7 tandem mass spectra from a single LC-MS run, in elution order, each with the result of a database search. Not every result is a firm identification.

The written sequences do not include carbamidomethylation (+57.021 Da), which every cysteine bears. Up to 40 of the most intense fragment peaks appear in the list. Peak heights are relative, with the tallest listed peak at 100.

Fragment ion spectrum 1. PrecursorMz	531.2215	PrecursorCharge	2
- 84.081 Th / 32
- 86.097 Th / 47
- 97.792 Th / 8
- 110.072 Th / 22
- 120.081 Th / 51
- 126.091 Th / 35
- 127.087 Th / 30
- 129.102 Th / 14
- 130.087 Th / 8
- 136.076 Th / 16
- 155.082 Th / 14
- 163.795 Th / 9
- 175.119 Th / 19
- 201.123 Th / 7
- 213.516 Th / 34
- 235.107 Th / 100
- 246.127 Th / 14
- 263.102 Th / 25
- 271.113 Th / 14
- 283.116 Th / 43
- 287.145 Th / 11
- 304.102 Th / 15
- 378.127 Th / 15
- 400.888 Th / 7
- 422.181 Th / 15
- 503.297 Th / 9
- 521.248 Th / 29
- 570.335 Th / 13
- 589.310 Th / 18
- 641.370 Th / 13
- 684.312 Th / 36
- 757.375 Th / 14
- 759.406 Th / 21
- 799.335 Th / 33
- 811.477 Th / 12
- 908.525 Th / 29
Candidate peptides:
1) DFDYVCSR (confidence 0.99)
Chemical formula: C45H64N12O16S; Precursor mass error: +0.0 ppm; Bonds covered: 5 of 7; Observed mass: 1060.428 Da
Marked peaks:
235.11: a(2)
120.08: imm(F)
684.31: y(5)
799.34: y(6)
521.25: y(4)
263.10: b(2)
175.12: y(1)
136.08: imm(Y)
378.13: b(3)
422.18: y(3)

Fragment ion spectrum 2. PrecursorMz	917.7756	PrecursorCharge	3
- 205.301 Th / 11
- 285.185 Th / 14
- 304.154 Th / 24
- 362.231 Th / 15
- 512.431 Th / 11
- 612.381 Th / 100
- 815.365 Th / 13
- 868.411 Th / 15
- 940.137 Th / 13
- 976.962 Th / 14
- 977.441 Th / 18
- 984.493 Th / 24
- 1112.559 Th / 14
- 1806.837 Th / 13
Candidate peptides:
1) GVN(+0.98)ASAQK(+42.01)FATDGEGYKPCDPQVIR (confidence 0.35)
2) GVNASAQK(+42.01)FATDGEGYKPCDPQVIR at M+1 (confidence 0.10)
3) GVNASAQ(+0.98)K(+42.01)FATDGEGYKPCDPQVIR (confidence 0.10)
Observed mass: 2750.305 Da
Marked peaks under the best match:
612.38: y(5)
984.49: y(8)
976.96: y(17)(2+)

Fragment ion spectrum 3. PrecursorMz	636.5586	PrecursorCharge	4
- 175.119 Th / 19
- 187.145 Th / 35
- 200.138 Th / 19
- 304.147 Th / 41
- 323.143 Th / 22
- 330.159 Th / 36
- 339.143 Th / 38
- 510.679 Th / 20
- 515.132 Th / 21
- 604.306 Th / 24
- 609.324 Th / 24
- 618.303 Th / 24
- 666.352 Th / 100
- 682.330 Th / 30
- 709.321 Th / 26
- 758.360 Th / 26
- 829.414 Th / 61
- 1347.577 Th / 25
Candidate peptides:
1) NIDHLHVGWYQSTYYGSFVTR (confidence 0.90)
Chemical formula: C118H163N31O33; Precursor mass error: +0.9 ppm; Bonds covered: 6 of 20; Observed mass: 2542.205 Da
Marked peaks:
666.35: y(6)
829.41: y(7)
682.33: b(11)(2+)
609.32: y(5)
618.30: b(10)(2+)
175.12: y(1)
200.14: a(2)

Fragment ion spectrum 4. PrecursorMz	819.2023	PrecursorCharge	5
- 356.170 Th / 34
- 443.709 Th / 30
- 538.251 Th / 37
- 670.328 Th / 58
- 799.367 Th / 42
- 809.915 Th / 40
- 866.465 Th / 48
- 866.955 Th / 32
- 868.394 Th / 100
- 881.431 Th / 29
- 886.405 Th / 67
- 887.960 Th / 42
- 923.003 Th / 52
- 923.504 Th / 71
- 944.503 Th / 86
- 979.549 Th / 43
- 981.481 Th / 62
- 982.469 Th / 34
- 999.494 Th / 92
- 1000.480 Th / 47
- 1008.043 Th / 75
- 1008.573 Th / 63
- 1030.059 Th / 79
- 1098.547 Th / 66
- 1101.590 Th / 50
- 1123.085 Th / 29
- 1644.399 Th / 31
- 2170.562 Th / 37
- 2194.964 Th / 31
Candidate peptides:
1) FAHTNVESLVNEYDDNGEGIILFRPSHLTN(+0.98)K(+42.01)FEDK (confidence 0.75)
2) FAHTNVESLVNEYDDNGEGIILFRPSHLTNK(+42.01)FEDK at M+1 (confidence 0.10)
Observed mass: 4090.975 Da
Marked peaks under the best match:
868.39: b(8)-H2O
999.49: b(9)
944.50: y(15)(2+)
886.41: b(8)
1098.55: b(10)
981.48: b(9)-H2O
670.33: b(6)
799.37: b(7)
887.96: y(14)(2+)
538.25: y(4)
356.17: b(3)
982.47: b(9)-NH3
443.71: b(8)(2+)

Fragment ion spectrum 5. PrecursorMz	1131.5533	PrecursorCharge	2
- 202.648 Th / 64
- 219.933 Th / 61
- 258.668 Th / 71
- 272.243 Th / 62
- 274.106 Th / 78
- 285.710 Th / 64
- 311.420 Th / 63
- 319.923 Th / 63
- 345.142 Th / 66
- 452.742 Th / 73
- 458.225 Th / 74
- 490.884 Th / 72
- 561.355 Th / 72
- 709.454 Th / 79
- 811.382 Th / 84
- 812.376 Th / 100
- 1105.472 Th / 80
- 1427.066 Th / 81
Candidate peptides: unknown
Observed mass: 2261.092 Da

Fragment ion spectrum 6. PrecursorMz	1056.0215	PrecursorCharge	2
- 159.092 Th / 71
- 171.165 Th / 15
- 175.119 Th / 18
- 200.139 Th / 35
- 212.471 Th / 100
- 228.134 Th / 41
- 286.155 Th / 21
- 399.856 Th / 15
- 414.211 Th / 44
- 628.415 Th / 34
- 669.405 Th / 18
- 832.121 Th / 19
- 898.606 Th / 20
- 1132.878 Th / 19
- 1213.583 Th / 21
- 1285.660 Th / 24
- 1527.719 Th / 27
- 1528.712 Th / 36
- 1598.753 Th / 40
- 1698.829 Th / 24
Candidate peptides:
1) NIWVAGDAACFYDIK(+42.01)LGR (confidence 0.90)
Chemical formula: C96H143N25O27S; Precursor mass error: -1.0 ppm; Bonds covered: 7 of 17; Observed mass: 2110.028 Da
Marked peaks:
159.09: imm(W)
414.21: b(3)
228.13: b(2)
1598.75: y(14)
1528.71: y(13) 13C
200.14: a(2)
628.42: y(5)
1527.72: y(13)
286.16: int WV
1213.58: y(9)
175.12: y(1)

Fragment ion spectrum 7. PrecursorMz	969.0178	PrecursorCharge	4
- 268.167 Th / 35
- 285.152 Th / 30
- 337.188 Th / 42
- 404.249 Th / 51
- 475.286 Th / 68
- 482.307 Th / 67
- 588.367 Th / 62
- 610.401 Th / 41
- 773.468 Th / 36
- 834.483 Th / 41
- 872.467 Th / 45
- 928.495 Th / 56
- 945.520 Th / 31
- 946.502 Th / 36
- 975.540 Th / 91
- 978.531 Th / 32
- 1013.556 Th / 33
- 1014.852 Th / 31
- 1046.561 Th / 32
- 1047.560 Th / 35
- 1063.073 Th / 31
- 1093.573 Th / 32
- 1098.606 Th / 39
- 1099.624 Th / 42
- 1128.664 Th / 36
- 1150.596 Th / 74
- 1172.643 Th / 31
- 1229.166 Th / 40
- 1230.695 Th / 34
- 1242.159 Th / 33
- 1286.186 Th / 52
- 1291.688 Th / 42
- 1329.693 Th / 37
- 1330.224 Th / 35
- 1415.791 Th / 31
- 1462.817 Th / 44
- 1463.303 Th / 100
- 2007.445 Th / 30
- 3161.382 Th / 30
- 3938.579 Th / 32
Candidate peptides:
1) SMMGGGLAEIPGLSINFAK(+42.01)VLHGEQYLELYKPLPR at M+2 (confidence 0.85)
Chemical formula: C177H280N44O49S2; Bonds covered: 9 of 34; Observed mass: 3872.042 Da (M+2 peak)
Marked peaks:
975.54: y(25)(3+)
482.31: y(4)
928.50: y(15)(2+)
1462.82: y(25)(2+)
610.40: y(5)
1229.17: y(20)(2+)
1098.61: y(18)(2+)
773.47: y(6)
1128.66: y(9)
268.17: int IPG
1063.07: y(17)(2+)

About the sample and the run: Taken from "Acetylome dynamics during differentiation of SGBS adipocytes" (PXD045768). The sample was sourced from Homo sapiens. Recorded for this sample: strain: SGBS; material: differentiating adipocytes (cells); treatment: adipogenic differentiation; extract: acetyl-lysine immunoaffinity enriched peptides. For digestion, trypsin was used. Recorded on Q Exactive HF.